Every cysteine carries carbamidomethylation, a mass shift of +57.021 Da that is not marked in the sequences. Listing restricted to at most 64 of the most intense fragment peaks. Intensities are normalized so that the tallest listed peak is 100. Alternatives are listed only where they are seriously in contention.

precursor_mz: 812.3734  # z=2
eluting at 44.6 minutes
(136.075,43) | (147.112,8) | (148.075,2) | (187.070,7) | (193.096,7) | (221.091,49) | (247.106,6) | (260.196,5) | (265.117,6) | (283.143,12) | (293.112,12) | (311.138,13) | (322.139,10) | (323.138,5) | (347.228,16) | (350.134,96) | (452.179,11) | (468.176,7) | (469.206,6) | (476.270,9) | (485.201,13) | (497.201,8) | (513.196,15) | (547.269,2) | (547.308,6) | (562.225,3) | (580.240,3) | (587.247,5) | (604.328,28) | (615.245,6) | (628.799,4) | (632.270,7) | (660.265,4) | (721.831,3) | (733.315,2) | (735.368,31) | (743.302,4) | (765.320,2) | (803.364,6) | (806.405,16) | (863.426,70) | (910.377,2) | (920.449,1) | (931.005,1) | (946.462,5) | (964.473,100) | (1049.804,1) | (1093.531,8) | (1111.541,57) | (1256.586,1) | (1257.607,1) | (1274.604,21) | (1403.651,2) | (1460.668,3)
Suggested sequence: YGEYFTGAMGAESIK
P(correct): 0.99
Also possible: n/a
Elemental formula: C73H106N16O24S | Theoretical neutral mass: 1622.7287 Da | Share of listed intensity explained: 92% | Source protein: DNA-directed RNA polymerase subunit beta' (rpoC, A0QS66) | Taxon: Mycolicibacterium smegmatis | Observed mass: 1622.732 Da | Order taken from the database: none
Fragment matches:
* 136.075 = Imm-Y
* 147.112 = y1
* 187.070 = internal GE
* 193.096 = a2
* 221.091 = b2
* 260.196 = y2
* 265.117 = internal EY-CO
* 283.143 = internal YF-CO
* 293.112 = internal EY
* 311.138 = internal YF
* 322.139 = a3
* 347.228 = y3
* 350.134 = b3
* 469.206 = internal YFTG
* 476.270 = y4
* 485.201 = a4
* 497.201 = internal GEYF
* 513.196 = b4
* 547.269 = y11-H2O++
* 547.308 = y5
* 604.328 = y6
* 628.799 = y12-H2O++
* 632.270 = a5
* 660.265 = b5
* 721.831 = y14-H2O++
* 735.368 = y7
* 743.302 = b6-H2O
* 803.364 = parent-H2O++
* 806.405 = y8
* 863.426 = y9
* 946.462 = y10-H2O
* 964.473 = y10
* 1093.531 = y11-H2O
* 1111.541 = y11
* 1256.586 = y12-H2O
* 1274.604 = y12
* 1403.651 = y13
* 1460.668 = y14

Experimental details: The sample was taken from Mycolicibacterium smegmatis. Sample conditions: material: cells; genotype: CarD-FLAG; treatment: anhydrotetracycline induction; dose: 1 ng/mL anhydrotetracycline; time: exponential phase (6 h); medium: Middlebrook 7H9 with 0.2% glycerol and 0.05% Tween 80; extract: anti-FLAG immunoprecipitation eluate. The peptides result from digestion with trypsin. MS instrument: Orbitrap Fusion Lumos | fragmentation: HCD.